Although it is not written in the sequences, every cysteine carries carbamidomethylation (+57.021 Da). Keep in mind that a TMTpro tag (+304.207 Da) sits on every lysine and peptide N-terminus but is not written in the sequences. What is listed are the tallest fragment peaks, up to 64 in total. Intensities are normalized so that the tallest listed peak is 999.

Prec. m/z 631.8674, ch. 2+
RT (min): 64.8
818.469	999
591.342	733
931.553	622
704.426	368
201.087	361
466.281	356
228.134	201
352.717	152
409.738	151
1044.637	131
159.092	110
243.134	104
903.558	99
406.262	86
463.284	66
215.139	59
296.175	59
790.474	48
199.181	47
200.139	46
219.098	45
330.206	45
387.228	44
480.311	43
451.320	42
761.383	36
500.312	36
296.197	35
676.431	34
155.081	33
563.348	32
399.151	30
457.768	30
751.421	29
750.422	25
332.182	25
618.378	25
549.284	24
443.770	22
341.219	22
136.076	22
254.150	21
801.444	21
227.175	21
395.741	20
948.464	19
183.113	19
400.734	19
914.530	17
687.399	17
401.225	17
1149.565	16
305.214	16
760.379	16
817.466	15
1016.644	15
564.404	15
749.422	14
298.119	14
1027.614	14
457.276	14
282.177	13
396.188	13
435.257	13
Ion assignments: 199.181 -> int. LI-CO, 200.139 -> int. LN-CO, 201.087 -> y2-H2O, 215.139 -> int. IE-CO, 219.098 -> y2, 227.175 -> int. LI, 228.134 -> int. LN, 243.134 -> int. IE, 305.214 -> whole tag, 332.182 -> y3, 341.219 -> int. LNL, 406.262 -> b1, 463.284 -> b2, 563.348 -> a3, 591.342 -> b3, 676.431 -> a4, 687.399 -> b4-NH3, 704.426 -> b4, 790.474 -> a5, 801.444 -> b5-NH3, 818.469 -> b5, 903.558 -> a6, 914.530 -> b6-NH3, 931.553 -> b6, 1016.644 -> a7, 1027.614 -> b7-NH3, 1044.637 -> b7
Proposed sequence: TGQLNLIEA, very high, 99%
Modified residues: only the fixed ones | Share of listed intensity explained: 73% | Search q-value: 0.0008 | Protein's organism: Mus musculus | Termini: one end was not made by the enzyme

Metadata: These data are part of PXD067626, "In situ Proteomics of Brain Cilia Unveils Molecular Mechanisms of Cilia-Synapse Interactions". Organism: Mus musculus. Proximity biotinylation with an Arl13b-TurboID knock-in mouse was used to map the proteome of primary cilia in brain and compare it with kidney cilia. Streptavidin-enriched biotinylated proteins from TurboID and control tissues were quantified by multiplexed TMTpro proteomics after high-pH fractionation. Conditions of this sample: extract: streptavidin-enriched biotinylated proteins; fraction: fraction 4. Protease for the digest: trypsin. Fragmentation technique: HCD.